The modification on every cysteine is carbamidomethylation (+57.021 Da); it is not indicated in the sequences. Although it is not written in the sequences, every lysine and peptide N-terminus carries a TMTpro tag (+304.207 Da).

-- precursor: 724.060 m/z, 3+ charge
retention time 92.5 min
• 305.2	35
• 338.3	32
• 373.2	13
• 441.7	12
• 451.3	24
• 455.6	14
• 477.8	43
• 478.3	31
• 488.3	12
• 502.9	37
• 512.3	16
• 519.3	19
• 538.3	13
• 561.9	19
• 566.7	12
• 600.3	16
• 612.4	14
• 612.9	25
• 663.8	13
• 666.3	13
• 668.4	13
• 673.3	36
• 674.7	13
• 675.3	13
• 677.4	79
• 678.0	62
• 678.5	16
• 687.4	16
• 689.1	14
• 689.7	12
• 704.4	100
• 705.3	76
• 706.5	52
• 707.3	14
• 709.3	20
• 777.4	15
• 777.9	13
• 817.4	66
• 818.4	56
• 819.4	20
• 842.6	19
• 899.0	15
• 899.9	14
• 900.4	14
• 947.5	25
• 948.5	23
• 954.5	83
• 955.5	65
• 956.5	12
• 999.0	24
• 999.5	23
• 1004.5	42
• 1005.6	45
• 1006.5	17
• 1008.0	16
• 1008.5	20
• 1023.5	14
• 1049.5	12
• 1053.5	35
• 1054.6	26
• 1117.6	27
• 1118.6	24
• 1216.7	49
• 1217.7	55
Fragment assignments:
ion	m/z
y4	488.3
y6	704.4
y7	817.4
y8	954.5
y8^2	477.8
y9	1053.5
y11^2	612.4
b2	519.3
b6	947.5
b7	1004.5
b8	1117.6
b9	1216.7
b12^2	777.4
b14^2	899.0
b16^2	999.0
y9 iso1	1054.6
b8 iso1	1118.6
Matches:
1. VDEGIEGLVHISELAER (99%)
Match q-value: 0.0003; Residues whose order the peaks leave open: V1-D2, E3-E6, A15-E16

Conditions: This sample is of Streptomyces formicae origin. Conditions of this sample: material: whole-cell biomass; medium: SFM agar; time: 5 days growth. The proteins underwent trypsin digestion. Acquisition details: instrument Orbitrap Eclipse, fragmentation CID. The fragment scans are low resolution (about ±0.5 m/z).